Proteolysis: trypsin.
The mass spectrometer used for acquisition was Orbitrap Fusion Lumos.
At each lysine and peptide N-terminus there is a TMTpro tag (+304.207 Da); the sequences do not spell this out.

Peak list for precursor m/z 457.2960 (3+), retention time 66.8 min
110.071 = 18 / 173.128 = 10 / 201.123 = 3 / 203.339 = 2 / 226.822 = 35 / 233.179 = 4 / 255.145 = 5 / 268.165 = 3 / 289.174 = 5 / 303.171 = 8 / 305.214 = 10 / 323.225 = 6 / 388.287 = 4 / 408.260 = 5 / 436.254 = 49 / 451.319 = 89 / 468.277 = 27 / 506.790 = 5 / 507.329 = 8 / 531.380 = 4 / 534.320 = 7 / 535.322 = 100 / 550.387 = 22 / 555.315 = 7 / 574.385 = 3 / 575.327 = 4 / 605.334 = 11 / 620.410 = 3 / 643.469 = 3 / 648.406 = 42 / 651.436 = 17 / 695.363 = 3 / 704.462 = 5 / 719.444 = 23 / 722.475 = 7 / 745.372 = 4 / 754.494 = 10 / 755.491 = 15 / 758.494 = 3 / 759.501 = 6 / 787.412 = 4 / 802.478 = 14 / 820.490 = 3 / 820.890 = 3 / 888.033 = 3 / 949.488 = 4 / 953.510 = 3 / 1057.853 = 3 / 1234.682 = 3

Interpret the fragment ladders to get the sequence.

The neutral mass of the precursor (m/z 457.2960, 3+) is 1368.866 Da.

Stepping through the y ions from the C-terminus, beginning from water plus a proton (19.018):
y1 451.319: +432.301 = K(+304.21)
y2 550.387: +99.068 = V
y3 651.436: +101.049 = T
y4 722.475: +71.039 = A
Interval from the last y ion to the full peptide (MH+): 647.40 = an unread stretch

b series, reading in from the N-terminus, initial value a proton (1.007):
b1 436.254: +435.247 = M with the terminal +304.21
b2 535.322: +99.068 = V
b3 648.406: +113.084 = L/I
b4 719.444: +71.038 = A
b5 820.490: +101.046 = T
Gap between the last b ion and the whole peptide (MH+, less water): 531.37 = a gap (could be K(+304.21) + V, in either order)

With a calculated mass of 1368.866 Da, MVIATVK is the matched peptide. The steps do not tell L from I, so the letters chosen there are not shown by the ladders.

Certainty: 0.99
Explained peaks:
b2+: 535.322
y1+: 451.319
b1+: 436.254
b3+: 648.406
b4+: 719.444
y2+: 550.387
y3+: 651.436
b5-H2O+: 802.478
internal-TV-CO: 173.128
cleaved tag: 305.214
a2+: 507.329
y4+: 722.475
a1+: 408.260
y4-H2O+: 704.462
a3+: 620.410
b5+: 820.490
internal-TV: 201.123